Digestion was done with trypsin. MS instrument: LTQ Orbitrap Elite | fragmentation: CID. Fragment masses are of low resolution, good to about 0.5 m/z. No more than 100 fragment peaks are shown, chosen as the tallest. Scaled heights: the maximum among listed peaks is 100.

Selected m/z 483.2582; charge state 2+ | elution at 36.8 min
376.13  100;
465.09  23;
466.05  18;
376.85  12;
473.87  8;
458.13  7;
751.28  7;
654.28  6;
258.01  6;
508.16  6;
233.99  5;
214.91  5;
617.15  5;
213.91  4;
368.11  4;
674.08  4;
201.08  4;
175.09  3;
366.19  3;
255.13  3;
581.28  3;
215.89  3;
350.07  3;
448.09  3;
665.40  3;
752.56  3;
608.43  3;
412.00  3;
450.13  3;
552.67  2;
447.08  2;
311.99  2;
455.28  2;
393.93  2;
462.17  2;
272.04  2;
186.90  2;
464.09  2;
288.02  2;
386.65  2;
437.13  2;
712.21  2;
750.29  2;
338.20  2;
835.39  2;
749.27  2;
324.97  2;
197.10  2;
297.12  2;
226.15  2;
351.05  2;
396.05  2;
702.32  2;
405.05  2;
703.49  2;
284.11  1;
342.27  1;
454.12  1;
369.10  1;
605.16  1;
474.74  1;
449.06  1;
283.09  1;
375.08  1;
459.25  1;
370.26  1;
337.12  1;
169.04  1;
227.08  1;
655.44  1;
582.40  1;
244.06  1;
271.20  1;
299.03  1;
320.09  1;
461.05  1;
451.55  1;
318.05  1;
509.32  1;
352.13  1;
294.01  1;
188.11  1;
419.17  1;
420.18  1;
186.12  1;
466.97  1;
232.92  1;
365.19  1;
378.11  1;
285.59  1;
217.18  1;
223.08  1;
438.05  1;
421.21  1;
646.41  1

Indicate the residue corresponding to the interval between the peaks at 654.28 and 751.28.
Observed difference: 97.00. Matching residue: proline (P). Residue mass: 97.05.

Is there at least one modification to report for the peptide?
No, none to report.

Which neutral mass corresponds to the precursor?
It is 964.502 Da, since (m/z − 1.00728) × 2 gives that value.

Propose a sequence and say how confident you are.
VDPPVPGER (confidence 95%)

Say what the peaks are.
mz,ion
376.13,y7^2
473.87,precursor-H2O^2
458.13,y4
751.28,y7
654.28,y6
508.16,b5
214.91,b2
175.09,y1
311.99,b3
459.25,y4 isotope
655.44,y6 isotope
509.32,b5 isotope

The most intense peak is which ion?
m/z 376.13 is assigned as y7^2, that is, the last 7 residues (PPVPGER), charge 2+.

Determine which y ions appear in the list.
y1, y4, y6 and y7.